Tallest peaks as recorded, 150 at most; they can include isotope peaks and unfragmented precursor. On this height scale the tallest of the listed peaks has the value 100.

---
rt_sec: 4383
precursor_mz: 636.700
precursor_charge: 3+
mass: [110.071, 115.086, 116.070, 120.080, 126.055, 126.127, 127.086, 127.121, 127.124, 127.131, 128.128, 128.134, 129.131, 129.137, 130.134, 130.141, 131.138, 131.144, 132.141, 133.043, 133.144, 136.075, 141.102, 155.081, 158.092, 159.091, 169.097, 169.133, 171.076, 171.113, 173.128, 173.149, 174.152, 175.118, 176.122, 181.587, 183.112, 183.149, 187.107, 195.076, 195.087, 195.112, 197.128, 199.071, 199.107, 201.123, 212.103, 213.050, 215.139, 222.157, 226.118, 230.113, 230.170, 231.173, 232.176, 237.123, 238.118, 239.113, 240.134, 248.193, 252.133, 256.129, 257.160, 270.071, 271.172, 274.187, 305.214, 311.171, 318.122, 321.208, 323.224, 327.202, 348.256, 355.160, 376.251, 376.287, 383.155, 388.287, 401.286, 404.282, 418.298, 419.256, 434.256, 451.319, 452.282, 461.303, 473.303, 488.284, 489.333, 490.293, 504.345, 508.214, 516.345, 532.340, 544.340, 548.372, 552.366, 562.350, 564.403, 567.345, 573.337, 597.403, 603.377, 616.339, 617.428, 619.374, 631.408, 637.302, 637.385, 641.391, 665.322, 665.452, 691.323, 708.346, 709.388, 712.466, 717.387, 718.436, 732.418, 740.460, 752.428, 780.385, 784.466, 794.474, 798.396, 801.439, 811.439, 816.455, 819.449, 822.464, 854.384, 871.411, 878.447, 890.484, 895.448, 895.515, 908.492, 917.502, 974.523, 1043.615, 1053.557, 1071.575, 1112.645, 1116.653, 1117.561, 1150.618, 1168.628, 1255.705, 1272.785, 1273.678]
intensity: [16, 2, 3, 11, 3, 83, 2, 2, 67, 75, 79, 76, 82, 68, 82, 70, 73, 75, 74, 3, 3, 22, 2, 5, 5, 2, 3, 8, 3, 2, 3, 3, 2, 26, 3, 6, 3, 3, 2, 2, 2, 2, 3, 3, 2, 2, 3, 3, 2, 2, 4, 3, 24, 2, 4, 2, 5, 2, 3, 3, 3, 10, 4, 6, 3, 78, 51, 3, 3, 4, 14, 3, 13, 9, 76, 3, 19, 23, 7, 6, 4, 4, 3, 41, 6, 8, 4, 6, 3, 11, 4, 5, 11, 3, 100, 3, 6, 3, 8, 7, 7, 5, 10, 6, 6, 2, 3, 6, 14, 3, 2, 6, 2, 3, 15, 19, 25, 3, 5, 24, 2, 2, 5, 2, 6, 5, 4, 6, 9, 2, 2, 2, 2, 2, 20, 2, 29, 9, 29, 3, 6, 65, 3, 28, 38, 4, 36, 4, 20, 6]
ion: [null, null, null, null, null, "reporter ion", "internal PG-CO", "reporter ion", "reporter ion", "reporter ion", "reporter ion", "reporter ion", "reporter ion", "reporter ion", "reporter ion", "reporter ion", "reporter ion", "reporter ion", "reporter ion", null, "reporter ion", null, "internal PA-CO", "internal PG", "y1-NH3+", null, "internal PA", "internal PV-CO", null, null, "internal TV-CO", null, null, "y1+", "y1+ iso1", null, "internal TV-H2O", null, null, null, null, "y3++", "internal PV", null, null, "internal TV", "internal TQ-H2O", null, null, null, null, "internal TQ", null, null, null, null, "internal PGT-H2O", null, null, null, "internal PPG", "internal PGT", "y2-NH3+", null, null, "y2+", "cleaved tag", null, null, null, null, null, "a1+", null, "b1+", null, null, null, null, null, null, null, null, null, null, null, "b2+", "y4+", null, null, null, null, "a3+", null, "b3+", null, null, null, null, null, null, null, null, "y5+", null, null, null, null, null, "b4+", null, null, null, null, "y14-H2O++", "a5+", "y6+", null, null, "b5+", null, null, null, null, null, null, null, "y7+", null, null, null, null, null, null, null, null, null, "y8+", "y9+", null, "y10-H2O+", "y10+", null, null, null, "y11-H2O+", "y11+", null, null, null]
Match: [TMTpro]-APAPVPPGTVTQVDVR (confidence 0.99)
Mods: a TMTpro tag on the N-terminus
Calculated monoisotopic mass: 1907.0801 Da
Cleavages seen: 15 of 15
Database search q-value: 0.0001
Neutral mass: 1907.078 Da

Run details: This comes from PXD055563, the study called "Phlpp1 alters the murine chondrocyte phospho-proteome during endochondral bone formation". The sample derives from Mus musculus. Conditions of this sample: material: chondrocytes; extract: total protein (unenriched); fraction: 12. The enzyme used for digestion was trypsin. Analysis was carried out on Orbitrap Fusion Lumos.